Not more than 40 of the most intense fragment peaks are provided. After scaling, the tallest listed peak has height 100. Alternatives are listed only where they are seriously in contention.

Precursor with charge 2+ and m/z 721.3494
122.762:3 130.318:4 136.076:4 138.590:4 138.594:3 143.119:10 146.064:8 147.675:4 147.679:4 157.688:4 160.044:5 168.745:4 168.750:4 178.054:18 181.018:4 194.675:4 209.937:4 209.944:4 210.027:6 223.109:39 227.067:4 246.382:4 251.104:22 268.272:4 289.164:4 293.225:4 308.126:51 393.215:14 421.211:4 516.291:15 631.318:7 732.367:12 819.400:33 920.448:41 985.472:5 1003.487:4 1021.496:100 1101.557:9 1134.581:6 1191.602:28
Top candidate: SYGITTSTDNINR [firm, 99%]
Mods: none
Chemical formula: C59H96N18O24
Error: -0.2 ppm
Share of listed intensity explained: 75%
Cleavages seen: 9 of 12
Order not fixed by the main ion series: S1-Y2, N10-I11, N12-R13
Annotation: 136.076 -> immonium Y; 223.109 -> a2; 251.104 -> b2; 289.164 -> y2; 308.126 -> b3; 393.215 -> a4; 421.211 -> b4; 516.291 -> y4; 631.318 -> y5; 732.367 -> y6; 819.400 -> y7; 920.448 -> y8; 1003.487 -> y9-H2O; 1021.496 -> y9; 1134.581 -> y10; 1191.602 -> y11

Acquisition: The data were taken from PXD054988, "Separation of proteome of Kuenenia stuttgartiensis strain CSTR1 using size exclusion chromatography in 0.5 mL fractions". Derived from Candidatus Kuenenia stuttgartensis. Recorded for this sample: run type: fraction series; strain: CSTR1; material: cell extract; extract: size exclusion fraction F4 (0.5 mL); fraction: F4. The proteins underwent trypsin digestion. MS2 spectra: HCD, acquired on Orbitrap Fusion.